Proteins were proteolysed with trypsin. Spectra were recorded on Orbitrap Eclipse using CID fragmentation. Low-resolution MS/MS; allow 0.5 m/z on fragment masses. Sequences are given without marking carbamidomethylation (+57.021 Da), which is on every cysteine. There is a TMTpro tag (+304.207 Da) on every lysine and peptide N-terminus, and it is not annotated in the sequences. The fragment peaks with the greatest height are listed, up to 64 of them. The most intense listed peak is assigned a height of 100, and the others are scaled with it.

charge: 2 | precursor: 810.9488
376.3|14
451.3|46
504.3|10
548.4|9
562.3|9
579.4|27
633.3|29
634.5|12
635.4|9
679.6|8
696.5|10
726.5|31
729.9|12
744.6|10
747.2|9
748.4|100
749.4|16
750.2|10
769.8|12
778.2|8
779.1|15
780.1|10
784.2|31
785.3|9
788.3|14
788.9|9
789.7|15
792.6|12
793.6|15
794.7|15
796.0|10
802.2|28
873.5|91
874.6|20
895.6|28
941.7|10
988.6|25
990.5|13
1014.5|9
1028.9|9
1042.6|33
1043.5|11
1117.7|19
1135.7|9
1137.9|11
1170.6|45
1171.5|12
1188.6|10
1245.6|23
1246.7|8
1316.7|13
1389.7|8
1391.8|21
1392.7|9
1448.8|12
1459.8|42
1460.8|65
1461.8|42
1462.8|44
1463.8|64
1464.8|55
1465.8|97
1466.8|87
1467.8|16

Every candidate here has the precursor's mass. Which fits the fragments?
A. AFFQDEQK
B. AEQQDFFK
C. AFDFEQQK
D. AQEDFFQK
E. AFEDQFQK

Option D: AQEDFFQK.

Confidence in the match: near certain
What each peak is: 748.4 is b4, 873.5 is y4, 451.3 is y1, 1170.6 is b7, 1042.6 is b6, 726.5 is y3, 633.3 is b3, 802.2 is prec-18(2+), 895.6 is b5, 579.4 is y2, 988.6 is y5, 1245.6 is y7, 874.6 is y4 13C, 1117.7 is y6, 749.4 is b4 13C, 376.3 is b1, 1171.5 is b7 13C, 634.5 is b3 13C, 1043.5 is b6 13C, 504.3 is b2, 1014.5 is a6, 1246.7 is y7 13C